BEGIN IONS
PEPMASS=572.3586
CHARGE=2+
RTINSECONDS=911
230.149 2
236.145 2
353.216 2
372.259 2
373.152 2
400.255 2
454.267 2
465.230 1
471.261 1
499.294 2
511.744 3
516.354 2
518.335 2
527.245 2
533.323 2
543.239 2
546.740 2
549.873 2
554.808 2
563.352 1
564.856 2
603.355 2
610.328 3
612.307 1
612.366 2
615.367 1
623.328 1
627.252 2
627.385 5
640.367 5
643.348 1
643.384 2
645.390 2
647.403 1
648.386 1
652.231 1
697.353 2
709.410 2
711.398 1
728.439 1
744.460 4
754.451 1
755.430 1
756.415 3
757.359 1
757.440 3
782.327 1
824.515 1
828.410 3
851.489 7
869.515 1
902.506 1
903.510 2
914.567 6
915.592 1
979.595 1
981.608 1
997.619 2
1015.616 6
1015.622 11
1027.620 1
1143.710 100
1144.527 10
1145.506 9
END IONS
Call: KTGLVQELKK
Estimated confidence: 99%
Calculated monoisotopic mass: 1142.7023 Da
Intensity explained: 57%
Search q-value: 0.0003
Residues the ladder does not order: G3-L4
Peak identities: b(2) 230.15, a(4) 372.26, b(4) 400.26, precursor-H2O++ 563.35, b(6) 627.39, y(5) 645.39, y(6) 744.46, b(7) 756.42, b(8)-H2O 851.49, b(8) 869.52, y(8) 914.57, b(9)-H2O 979.60, b(9) 997.62, y(9) 1015.62, precursor 1143.71

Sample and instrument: Sample from Flavobacterium johnsoniae. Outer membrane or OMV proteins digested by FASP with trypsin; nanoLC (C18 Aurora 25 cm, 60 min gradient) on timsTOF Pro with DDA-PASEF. The sample: medium: CYE medium. The peptides come from proteins digested with trypsin. Measurements were performed with timsTOF Pro as the instrument.